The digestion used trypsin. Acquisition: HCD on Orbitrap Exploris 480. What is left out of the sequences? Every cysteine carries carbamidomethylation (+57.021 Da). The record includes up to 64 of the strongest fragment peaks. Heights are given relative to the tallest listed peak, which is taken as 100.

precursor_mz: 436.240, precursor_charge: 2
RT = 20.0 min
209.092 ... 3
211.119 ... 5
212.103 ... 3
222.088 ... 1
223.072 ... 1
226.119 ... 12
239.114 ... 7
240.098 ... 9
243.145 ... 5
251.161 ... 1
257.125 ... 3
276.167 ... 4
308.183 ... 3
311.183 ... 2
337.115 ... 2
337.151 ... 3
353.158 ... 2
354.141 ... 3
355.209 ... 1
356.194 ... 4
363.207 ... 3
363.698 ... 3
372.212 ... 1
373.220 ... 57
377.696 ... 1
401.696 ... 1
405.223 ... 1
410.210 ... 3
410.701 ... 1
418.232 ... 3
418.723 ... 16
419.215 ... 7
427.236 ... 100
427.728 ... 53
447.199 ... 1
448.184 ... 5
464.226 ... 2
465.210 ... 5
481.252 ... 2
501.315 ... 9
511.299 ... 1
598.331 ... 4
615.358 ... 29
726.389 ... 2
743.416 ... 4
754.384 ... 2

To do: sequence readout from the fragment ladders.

Converting the precursor at m/z 436.240 (2+) to neutral mass gives 870.465 Da.

The y series goes from the C-terminus, and its starting value is water plus a proton (19.018):
y2 276.167: +257.149 = possibly E + K, or R + T (order not shown)
y3 373.220: +97.053 = P
y4 501.315: +128.095 = K
y5 615.358: +114.043 = N
y6 743.416: +128.058 = Q
MH+ exceeds the last y ion by 128.06, corresponding to Q

From these steps alone: QQNKP[257.149].

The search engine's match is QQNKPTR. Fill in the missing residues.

- TR: calculated 257.149, observed 257.149
The peptide's calculated mass is 870.467 Da.

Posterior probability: 0.99
Ion assignments: {"276.167": "y2", "373.220": "y3", "501.315": "y4", "251.161": "y4^2", "615.358": "y5", "308.183": "y5^2", "743.416": "y6", "372.212": "y6^2", "257.125": "b2", "355.209": "y3-18", "356.194": "y3-17", "598.331": "y5-17", "726.389": "y6-17", "363.207": "y6-18^2", "363.698": "y6-17^2", "239.114": "b2-18", "240.098": "b2-17", "353.158": "b3-18", "354.141": "b3-17", "481.252": "b4-18", "427.236": "parent-18^2", "427.728": "parent-17^2", "243.145": "NK internal"}